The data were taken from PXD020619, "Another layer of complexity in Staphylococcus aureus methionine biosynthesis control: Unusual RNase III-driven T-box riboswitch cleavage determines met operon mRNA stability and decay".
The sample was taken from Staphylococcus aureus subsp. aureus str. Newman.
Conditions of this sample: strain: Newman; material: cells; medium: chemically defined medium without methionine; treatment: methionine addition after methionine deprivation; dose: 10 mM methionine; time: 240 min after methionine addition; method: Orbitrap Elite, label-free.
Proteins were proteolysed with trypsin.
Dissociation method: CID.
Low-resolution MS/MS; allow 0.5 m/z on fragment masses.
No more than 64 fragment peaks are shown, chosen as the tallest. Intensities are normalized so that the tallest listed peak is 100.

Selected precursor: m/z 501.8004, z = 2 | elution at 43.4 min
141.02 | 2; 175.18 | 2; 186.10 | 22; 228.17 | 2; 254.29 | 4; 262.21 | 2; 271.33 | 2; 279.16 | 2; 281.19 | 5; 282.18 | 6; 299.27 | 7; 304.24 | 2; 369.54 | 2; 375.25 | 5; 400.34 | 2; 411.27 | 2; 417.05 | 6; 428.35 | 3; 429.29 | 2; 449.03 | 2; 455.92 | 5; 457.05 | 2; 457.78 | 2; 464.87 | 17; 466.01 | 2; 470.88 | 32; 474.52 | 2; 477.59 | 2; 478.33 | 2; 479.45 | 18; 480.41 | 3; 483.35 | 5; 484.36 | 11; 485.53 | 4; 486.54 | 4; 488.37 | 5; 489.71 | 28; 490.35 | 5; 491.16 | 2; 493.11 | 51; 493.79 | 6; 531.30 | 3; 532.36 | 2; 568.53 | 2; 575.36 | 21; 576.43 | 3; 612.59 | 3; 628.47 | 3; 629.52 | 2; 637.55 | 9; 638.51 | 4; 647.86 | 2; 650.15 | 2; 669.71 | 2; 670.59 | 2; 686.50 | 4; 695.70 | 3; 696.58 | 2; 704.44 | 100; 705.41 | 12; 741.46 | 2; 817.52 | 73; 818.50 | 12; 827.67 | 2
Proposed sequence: K(cam)IESLLSR, tentative, 50% or (cam)-KIESLLSR, tentative, 40%
From protein: Transcriptional regulator SarA (sarA, A6QES8); Measured neutral mass: 1001.586 Da
Assignments for the first candidate: [(175.18, "y1"), (262.21, "y2"), (281.19, "b2-H2O"), (282.18, "b2-NH3"), (299.27, "b2"), (375.25, "y3"), (411.27, "b3-NH3"), (428.35, "b3"), (488.37, "y4"), (493.11, "prec-H2O(2+)"), (575.36, "y5"), (576.43, "y5+i"), (628.47, "b5"), (629.52, "b5+i"), (686.50, "y6-H2O"), (704.44, "y6"), (705.41, "y6+i"), (741.46, "b6"), (817.52, "y7"), (818.50, "y7+i")]